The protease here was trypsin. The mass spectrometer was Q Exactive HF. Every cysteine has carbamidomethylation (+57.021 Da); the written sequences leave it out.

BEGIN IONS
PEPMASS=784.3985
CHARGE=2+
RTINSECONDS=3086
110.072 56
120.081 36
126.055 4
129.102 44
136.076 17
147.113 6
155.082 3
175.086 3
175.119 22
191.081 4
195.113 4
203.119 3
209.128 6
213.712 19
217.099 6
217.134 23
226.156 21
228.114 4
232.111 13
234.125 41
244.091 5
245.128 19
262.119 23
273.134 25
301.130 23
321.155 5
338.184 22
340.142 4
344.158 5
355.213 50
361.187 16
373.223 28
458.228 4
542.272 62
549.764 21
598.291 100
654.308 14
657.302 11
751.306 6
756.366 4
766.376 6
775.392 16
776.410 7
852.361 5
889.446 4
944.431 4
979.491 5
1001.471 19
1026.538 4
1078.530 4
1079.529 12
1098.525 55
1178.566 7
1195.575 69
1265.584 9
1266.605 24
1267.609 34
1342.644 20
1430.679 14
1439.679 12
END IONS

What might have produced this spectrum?
KPFPPGSSIN[Deamidated]GFYR, probability 99%

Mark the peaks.
120.081	imm(F)
136.076	imm(Y)
155.082	int. PG
175.119	y(1)
195.113	int. PP
209.128	b(2)-17
217.134	int. PF-28
226.156	b(2)
245.128	int. PF
321.155	y(2)-17
338.184	y(2)
355.213	b(3)-18
373.223	b(3)
542.272	y(4)
549.764	y(10)(2+)
598.291	y(11)(2+)
657.302	y(5)
775.392	precursor-18(2+)
1001.471	y(9)
1026.538	b(10)
1098.525	y(10)
1195.575	y(11)
1342.644	y(12)
1439.679	y(13)

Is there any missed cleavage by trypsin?
No, none.

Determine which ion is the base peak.
It is y(11)(2+) at m/z 598.291: the last 11 residues (PPGSSINGFYR), charge 2+.

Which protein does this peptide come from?
NTR domain-containing protein (DPMN_172131, A0A9D4E2J1), residues 181 to 194.